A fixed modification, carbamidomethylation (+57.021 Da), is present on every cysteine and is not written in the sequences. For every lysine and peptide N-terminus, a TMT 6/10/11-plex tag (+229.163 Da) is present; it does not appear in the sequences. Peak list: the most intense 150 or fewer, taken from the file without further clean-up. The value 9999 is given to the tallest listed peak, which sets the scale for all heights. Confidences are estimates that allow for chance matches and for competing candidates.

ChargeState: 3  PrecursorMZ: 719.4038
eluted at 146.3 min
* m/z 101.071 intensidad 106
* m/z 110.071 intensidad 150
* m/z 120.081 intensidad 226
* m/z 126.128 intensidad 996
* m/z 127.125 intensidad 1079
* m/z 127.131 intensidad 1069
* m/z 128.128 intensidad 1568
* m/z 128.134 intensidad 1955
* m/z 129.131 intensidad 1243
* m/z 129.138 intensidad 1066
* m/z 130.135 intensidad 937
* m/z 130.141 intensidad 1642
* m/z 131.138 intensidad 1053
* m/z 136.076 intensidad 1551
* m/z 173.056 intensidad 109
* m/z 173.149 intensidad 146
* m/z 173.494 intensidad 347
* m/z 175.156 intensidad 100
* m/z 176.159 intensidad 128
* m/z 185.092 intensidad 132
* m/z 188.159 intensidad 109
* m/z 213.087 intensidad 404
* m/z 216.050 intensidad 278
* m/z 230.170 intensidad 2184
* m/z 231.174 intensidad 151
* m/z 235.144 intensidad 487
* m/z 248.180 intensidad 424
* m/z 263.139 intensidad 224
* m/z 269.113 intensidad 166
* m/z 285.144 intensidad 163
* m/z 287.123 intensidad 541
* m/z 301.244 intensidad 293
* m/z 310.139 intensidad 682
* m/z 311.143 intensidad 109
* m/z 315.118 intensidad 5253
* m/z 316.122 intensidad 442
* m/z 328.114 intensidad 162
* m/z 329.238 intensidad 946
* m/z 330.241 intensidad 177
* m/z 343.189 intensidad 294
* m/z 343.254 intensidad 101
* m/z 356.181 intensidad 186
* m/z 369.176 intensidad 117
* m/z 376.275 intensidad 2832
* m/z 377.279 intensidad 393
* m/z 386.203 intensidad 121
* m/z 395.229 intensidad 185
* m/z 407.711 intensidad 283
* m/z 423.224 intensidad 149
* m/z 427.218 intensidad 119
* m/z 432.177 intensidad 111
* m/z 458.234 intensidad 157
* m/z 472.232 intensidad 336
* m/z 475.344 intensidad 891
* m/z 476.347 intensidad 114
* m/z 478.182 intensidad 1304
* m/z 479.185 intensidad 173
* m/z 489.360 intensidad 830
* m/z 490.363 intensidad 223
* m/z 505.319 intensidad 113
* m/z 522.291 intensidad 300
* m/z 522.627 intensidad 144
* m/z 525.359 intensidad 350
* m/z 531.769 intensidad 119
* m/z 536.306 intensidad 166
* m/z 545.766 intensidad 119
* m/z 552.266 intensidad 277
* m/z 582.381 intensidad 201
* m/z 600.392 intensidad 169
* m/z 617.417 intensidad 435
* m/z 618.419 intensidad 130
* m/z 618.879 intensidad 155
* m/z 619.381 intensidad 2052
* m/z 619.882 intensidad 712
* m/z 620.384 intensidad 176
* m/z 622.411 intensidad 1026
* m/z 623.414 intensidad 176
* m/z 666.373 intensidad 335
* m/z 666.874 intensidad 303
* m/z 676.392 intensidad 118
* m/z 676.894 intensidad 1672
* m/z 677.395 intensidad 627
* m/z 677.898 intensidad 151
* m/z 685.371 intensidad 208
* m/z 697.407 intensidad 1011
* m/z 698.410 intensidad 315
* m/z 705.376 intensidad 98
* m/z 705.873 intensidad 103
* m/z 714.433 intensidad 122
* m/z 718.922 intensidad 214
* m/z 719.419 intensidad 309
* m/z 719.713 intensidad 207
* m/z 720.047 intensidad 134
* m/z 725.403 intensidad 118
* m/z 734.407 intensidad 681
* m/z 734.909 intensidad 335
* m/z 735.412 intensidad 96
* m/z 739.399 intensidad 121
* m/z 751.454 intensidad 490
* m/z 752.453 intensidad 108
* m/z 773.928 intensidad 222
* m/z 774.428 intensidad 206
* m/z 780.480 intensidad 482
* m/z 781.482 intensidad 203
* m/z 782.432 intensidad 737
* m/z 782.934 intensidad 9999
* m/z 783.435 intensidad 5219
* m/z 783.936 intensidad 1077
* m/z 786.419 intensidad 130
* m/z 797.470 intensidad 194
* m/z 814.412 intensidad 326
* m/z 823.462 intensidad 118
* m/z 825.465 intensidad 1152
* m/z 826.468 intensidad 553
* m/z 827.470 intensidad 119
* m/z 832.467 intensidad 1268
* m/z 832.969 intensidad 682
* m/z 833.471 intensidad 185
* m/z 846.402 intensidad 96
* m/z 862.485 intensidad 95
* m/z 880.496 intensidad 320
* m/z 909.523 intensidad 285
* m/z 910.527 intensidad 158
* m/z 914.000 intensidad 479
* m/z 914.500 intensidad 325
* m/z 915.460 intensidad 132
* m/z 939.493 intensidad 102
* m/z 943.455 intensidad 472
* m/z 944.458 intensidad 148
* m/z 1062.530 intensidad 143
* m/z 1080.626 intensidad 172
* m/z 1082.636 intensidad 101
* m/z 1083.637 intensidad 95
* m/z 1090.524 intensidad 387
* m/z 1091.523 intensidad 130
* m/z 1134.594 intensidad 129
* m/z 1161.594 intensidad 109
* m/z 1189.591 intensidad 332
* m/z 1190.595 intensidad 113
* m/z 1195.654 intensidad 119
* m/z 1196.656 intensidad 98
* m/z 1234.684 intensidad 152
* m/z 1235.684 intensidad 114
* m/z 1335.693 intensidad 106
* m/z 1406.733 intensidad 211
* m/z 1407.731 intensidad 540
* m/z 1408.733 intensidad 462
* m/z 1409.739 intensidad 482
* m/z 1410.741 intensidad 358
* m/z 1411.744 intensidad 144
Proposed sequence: VPVGDQPPDIEYQIK
Probability correct: 0.99
Molecular formula: C93[13C]8H160N20[15N]2O29; Monoisotopic mass: 2155.1931 Da; Precursor error: -1.6 ppm; Explained intensity: 37%; Backbone bonds with an ion: 12 of 14; Order not shown by the fragments: P2-V3, P8-D9
Annotation: 101.071 Q immonium, 126.128 reporter ion, 127.125 reporter ion, 127.131 reporter ion, 128.128 reporter ion, 128.134 reporter ion, 129.131 reporter ion, 129.138 reporter ion, 130.135 reporter ion, 130.141 reporter ion, 131.138 reporter ion, 136.076 Y immonium, 230.170 cleaved tag, 231.174 cleaved tag 13C, 301.244 a1, 310.139 int. PPD, 311.143 int. PPD 13C, 329.238 b1, 330.241 b1 13C, 369.176 int. PVGD, 376.275 y1, 377.279 y1 13C, 423.224 int. PPDI, 489.360 y2, 490.363 y2 13C, 525.359 b3, 552.266 int. PPDIE, 582.381 b4, 600.392 y3-NH3, 617.417 y3, 618.419 y3 13C, 666.373 y9++, 666.874 y9++ 13C, 697.407 b5, 698.410 b5 13C, 780.480 y4, 781.482 y4 13C, 797.470 a6, 825.465 b6, 826.468 b6 13C, 827.470 b6 13C2, 909.523 y5, 910.527 y5 13C, 1134.594 b9, 1234.684 y8, 1235.684 y8 13C

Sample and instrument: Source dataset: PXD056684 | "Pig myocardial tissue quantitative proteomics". The sample derives from Sus scrofa domesticus. Recorded for this sample: strain: Large White; material: myocardial tissue. Digest: trypsin. The fragmentation method was HCD, and the measurements were made on Orbitrap Fusion.